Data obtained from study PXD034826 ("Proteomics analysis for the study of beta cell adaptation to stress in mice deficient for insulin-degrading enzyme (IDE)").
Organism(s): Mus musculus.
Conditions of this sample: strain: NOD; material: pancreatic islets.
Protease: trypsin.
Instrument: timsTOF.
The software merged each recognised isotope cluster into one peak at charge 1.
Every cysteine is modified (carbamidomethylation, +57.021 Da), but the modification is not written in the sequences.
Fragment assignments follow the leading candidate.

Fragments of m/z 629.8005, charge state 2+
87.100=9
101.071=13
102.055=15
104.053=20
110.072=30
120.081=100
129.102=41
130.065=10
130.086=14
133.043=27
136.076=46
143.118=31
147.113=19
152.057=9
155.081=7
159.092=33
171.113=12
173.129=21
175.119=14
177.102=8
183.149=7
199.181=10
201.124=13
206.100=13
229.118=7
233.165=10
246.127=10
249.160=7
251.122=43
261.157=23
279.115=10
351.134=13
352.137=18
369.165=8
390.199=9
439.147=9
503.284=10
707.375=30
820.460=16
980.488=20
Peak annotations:
102.055,E immonium
104.053,M immonium
120.081,F immonium
129.102,y1-18
130.086,y1-17
133.043,C(cam) immonium
143.118,LG-28 internal
147.113,y1
171.113,LG internal
251.122,a2
261.157,y3
279.115,b2
390.199,y4
439.147,b3
503.284,y5
707.375,y7
820.460,y8
980.488,y9
Putative IDs:
1) MFCLGFLEGGK (confidence 99%)
PTMs: only the fixed ones; Molecular formula: C57H87N13O15S2; Monoisotopic mass: 1257.5886 Da; Mass error: -1.7 ppm; Backbone bonds with an ion: 7 of 10; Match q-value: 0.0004; Observed mass: 1257.586 Da; Specificity: one end was not made by the enzyme; Order taken from the database: M1-F2, G5-F6